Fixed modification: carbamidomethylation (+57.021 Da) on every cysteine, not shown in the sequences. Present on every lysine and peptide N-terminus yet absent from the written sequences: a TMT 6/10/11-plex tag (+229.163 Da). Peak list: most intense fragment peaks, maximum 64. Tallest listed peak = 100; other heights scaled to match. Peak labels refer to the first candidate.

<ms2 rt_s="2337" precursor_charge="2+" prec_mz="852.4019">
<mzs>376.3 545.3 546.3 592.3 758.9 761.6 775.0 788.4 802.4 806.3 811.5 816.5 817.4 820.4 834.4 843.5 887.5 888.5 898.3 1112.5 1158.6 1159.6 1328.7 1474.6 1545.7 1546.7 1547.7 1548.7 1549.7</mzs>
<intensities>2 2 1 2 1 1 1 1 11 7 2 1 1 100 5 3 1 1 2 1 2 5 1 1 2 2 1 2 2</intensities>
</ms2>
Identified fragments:
ion	m/z
y1 +K	376.3
b5	806.3
p-H2O++	843.5
Candidate: PFGCDQCSM(ox)K
Confidence: low, 55%
Alternative assignments: another sequence or form, low, 45%
Neutral mass: 1702.789 Da

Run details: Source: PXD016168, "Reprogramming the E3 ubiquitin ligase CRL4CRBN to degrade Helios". Sample organism: Homo sapiens. Proteins were subjected to digestion with trypsin. Instrument: Orbitrap Fusion Lumos (fragmentation by CID). Fragment m/z values are accurate only to about 0.5.